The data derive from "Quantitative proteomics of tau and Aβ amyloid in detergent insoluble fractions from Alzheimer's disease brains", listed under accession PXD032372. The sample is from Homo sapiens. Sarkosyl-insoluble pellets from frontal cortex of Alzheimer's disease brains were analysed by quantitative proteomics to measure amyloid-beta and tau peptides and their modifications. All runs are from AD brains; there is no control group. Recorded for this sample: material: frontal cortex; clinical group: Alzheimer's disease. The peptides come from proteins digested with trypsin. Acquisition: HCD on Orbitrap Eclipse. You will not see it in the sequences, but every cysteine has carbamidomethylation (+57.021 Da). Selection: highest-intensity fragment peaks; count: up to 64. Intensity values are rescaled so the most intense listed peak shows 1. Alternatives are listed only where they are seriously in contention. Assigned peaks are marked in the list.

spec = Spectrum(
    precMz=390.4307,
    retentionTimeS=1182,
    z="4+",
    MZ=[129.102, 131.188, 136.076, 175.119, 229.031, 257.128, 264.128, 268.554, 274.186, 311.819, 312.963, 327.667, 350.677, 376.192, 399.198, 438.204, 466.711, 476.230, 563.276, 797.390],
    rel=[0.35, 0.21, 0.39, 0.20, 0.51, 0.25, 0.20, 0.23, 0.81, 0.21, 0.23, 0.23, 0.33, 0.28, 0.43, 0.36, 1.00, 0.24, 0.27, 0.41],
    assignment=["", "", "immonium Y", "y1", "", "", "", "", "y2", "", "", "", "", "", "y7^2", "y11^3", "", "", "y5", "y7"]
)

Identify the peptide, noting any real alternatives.
M(ox)VQSYHPHSSDVR
Certainty: 99%

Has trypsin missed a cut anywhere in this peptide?
No.

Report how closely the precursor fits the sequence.
The error is -3.7 ppm relative to the theoretical m/z of 390.4321.

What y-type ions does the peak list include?
y1, y2, y5, y7 and y11.

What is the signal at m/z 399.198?
The peak at m/z 399.198 is the ion y7^2, which here means the last 7 residues (PHSSDVR), charge 2+.